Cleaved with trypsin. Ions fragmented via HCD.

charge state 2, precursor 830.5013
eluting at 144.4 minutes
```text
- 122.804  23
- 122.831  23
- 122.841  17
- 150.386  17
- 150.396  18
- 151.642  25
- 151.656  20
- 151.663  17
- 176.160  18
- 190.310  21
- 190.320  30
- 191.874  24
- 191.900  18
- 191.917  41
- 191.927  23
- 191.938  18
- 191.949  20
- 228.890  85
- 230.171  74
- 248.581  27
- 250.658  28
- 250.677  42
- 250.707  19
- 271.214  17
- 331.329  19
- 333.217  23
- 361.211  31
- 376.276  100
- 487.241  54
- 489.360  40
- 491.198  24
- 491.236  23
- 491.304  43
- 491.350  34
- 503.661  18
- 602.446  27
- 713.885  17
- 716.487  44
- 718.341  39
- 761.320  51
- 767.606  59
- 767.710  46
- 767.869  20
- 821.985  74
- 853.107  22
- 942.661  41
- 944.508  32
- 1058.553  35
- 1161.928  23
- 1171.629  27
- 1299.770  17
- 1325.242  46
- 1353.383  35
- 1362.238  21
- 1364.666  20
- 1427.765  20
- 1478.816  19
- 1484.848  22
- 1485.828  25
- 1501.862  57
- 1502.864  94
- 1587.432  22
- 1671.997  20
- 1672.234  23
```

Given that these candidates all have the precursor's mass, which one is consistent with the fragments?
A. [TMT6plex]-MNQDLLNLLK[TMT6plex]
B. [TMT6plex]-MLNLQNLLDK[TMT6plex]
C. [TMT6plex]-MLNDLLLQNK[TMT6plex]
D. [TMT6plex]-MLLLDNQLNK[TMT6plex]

Choice A ([TMT6plex]-MNQDLLNLLK[TMT6plex]).

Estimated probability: 99%
Fragment ions: intact tag 230.171; a1 333.217; b1 361.211; y1 376.276; y2 489.360; y3 602.446; y4 716.487; b4 718.341; parent-NH3++ 821.985; y6 942.661; b6 944.508; b7 1058.553; b8 1171.629